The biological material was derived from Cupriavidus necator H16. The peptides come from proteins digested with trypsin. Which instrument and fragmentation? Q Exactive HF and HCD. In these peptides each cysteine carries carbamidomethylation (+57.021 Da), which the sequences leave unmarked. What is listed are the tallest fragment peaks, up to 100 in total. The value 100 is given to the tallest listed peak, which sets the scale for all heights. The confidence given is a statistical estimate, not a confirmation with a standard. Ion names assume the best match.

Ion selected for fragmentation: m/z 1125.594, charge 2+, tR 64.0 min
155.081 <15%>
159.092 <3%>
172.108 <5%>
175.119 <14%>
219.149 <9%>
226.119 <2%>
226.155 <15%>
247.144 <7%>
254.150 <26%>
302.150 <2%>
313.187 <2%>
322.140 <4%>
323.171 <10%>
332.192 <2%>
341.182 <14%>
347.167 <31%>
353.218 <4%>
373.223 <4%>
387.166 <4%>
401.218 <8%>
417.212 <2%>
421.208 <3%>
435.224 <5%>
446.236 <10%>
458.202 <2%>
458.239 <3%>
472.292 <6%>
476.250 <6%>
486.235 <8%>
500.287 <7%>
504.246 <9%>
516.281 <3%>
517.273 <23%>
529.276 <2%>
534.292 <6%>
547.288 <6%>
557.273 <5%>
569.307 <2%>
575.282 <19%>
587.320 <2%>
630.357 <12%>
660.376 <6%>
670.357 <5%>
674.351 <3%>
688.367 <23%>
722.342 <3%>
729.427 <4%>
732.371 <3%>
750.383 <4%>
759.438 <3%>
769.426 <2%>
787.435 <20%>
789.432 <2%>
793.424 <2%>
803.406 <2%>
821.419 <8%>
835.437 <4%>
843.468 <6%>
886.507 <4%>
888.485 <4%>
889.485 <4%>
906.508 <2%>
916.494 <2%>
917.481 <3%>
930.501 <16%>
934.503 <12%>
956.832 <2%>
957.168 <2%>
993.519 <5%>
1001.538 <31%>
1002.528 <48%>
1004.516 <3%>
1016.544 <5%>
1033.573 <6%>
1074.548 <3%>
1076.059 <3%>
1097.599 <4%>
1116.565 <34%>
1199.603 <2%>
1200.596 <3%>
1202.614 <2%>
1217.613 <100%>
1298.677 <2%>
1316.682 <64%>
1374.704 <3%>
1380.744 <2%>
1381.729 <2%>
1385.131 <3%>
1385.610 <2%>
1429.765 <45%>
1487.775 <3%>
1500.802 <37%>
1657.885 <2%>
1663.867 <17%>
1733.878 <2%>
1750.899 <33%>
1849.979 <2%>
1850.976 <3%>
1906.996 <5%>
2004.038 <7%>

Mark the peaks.
155.081 int(PG); 175.119 y1; 219.149 a2; 247.144 b2; 254.150 int(PGV); 302.150 int(FPG); 322.140 int(SYA); 341.182 int(PGVS); 347.167 y3; 373.223 a4; 401.218 b4; 421.208 int(VSYA); 435.224 int(SYAL); 446.236 y4; 472.292 a5; 500.287 b5; 504.246 int(PGVSY); 517.273 y5; 569.307 b6-H2O; 575.282 int(PGVSYA); 587.320 b6; 630.357 y6; 729.427 y7; 732.371 b7-H2O; 750.383 b7; 793.424 a8; 803.406 b8-H2O; 821.419 b8; 843.468 y8; 906.508 a9; 916.494 b9-H2O; 930.501 y9; 934.503 b9; 993.519 y20-H2O++; 1001.538 y10; 1002.528 y20++; 1033.573 b10; 1076.059 y21++; 1116.565 y11; 1199.603 y12-H2O; 1200.596 y12-NH3; 1217.613 y12; 1298.677 y13-H2O; 1316.682 y13; 1429.765 y14; 1500.802 y15; 1663.867 y16; 1750.899 y17; 1849.979 y18; 1850.976 y18 isotope; 1906.996 y19; 2004.038 y20

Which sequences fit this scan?
VFPGVSYALVTDASNVIAVGDR (0.99)

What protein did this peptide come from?
LysM peptidoglycan-binding domain-containing protein (H16_A3701, Q0K5G4), residues 367 to 388.

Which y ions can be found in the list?
y1, y3, y4, y5, y6, y7, y8, y9, y10, y11, y12, y13, y14, y15, y16, y17, y18, y19, y20 and y21.

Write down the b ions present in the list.
b2, b4, b5, b6, b7, b8, b9 and b10.